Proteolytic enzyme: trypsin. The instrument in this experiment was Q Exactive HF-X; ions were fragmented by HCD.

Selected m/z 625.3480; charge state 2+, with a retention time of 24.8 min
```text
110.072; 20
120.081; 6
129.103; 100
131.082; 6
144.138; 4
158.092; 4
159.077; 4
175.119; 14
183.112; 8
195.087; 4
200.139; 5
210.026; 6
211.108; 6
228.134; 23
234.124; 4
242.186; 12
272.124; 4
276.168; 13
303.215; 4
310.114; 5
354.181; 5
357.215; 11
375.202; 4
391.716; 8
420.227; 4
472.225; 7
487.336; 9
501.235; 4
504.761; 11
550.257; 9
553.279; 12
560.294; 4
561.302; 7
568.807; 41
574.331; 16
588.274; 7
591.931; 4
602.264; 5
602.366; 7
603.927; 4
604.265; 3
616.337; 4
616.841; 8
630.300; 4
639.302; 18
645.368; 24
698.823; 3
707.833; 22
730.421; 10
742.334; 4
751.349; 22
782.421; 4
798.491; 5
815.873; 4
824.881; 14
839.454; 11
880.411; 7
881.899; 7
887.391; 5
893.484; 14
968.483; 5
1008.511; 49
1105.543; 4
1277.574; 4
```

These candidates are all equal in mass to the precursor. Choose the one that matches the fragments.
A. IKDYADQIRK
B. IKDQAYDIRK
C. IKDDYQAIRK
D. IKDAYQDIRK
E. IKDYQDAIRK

Candidate E. In terms of matched b and y ions, the counts are 8 for A, 7 for B, 8 for C, 7 for D and 10 for E.

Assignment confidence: 99%
Ion assignments: 303.215 y2; 487.336 y4; 602.366 y5; 730.421 y6; 893.484 y7; 1008.511 y8; 504.761 y8^2; 568.807 y9^2; 242.186 b2; 357.215 b3; 129.103 y1-H2O; 560.294 y9-NH3^2; 616.337 precursor-H2O^2; 616.841 precursor-NH3^2
Apparently also in the isolation window: LNFSHGDHEGHAGTLQR (3+), giving 175.119 y1; 228.134 b2; 375.202 b3; 574.331 y5; 645.368 y6; 839.454 y8; 1105.543 y10